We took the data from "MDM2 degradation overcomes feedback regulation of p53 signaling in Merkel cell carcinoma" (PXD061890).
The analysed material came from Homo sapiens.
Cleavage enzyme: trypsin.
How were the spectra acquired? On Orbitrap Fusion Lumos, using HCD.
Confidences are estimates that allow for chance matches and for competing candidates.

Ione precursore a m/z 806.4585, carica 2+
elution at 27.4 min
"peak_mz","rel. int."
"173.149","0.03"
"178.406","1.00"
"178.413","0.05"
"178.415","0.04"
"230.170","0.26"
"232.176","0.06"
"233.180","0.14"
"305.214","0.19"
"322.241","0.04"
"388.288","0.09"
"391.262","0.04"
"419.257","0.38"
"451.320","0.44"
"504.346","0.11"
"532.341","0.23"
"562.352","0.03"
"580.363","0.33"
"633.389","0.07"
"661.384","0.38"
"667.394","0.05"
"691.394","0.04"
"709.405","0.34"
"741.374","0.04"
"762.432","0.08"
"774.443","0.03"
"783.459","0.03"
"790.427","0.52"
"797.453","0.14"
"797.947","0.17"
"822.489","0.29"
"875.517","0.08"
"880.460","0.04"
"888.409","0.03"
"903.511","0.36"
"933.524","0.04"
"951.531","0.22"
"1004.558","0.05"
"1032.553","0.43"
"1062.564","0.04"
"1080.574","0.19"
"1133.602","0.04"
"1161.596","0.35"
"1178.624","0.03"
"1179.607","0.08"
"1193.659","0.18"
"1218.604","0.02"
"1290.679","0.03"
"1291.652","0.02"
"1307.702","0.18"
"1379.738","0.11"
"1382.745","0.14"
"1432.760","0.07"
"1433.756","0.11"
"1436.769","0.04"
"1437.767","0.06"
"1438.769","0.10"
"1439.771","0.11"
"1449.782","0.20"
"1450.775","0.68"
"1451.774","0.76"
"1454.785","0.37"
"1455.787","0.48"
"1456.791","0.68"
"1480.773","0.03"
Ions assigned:
451.320 → y1 +K(tmtpro)
580.363 → y2 +E
709.405 → y3 +E
822.489 → y4 +L
951.531 → y5 +E
1080.574 → y6 +E
1193.659 → y7 +L
419.257 → b1 +(tmtpro)-N
532.341 → b2 +L
661.384 → b3 +E
790.427 → b4 +E
903.511 → b5 +L
1032.553 → b6 +E
1161.596 → b7 +E
562.352 → y2-H2O
691.394 → y3-H2O
933.524 → y5-H2O
1062.564 → y6-H2O
391.262 → a1
504.346 → a2
633.389 → a3
762.432 → a4
875.517 → a5
1004.558 → a6
1133.602 → a7
797.453 → p-H2O++
797.947 → p-NH3++
305.214 → intact tag
Top candidate: (tmtpro)-NLEELEEK(tmtpro)
Chance of being right: 99%
Precursor error: +0.7 ppm | Bond coverage: 7 of 7 | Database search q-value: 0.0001 | Species: Homo sapiens | Order not shown by the fragments: none